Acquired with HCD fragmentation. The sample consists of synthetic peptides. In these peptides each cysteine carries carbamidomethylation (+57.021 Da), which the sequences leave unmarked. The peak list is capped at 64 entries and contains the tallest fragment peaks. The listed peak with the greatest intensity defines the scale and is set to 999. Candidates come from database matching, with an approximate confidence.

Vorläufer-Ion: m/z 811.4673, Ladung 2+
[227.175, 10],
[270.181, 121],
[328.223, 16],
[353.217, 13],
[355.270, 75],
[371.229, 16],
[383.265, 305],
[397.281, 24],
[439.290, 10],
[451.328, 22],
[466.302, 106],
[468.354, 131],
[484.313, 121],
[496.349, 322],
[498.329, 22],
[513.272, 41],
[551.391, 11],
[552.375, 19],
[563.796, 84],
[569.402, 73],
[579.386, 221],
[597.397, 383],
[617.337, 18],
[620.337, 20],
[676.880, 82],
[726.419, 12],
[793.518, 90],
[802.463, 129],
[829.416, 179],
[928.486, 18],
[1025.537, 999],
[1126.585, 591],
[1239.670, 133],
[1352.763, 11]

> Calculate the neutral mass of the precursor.
1620.920 Da, found by subtracting 1.00728 from the m/z and multiplying the difference by 2.

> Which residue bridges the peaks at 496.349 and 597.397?
Spacing 101.048 -> threonine (T), residue mass 101.048.

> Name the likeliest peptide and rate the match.
1) LGVLITPVPDAQAATR 99%

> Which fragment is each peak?
617.337 [y6], 829.416 [y8], 928.486 [y9], 1025.537 [y10], 513.272 [y10 2+], 1126.585 [y11], 563.796 [y11 2+], 1239.670 [y12], 620.337 [y12 2+], 1352.763 [y13], 676.880 [y13 2+], 726.419 [y14 2+], 270.181 [b3], 383.265 [b4], 496.349 [b5], 597.397 [b6], 793.518 [b8], 579.386 [b6-H2O], 355.270 [a4], 468.354 [a5], 569.402 [a6], 802.463 [prec-H2O 2+], 227.175 [int. LI], 328.223 [int. LIT]

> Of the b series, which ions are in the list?
b3, b4, b5, b6 and b8.

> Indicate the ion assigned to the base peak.
It is y10 at m/z 1025.537: the last 10 residues (PVPDAQAATR), charge 1+.

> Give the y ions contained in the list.
y6, y8, y9, y10, y11, y12, y13 and y14.

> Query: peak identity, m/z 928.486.
m/z 928.486 is y9: the last 9 residues (VPDAQAATR), charge 1+.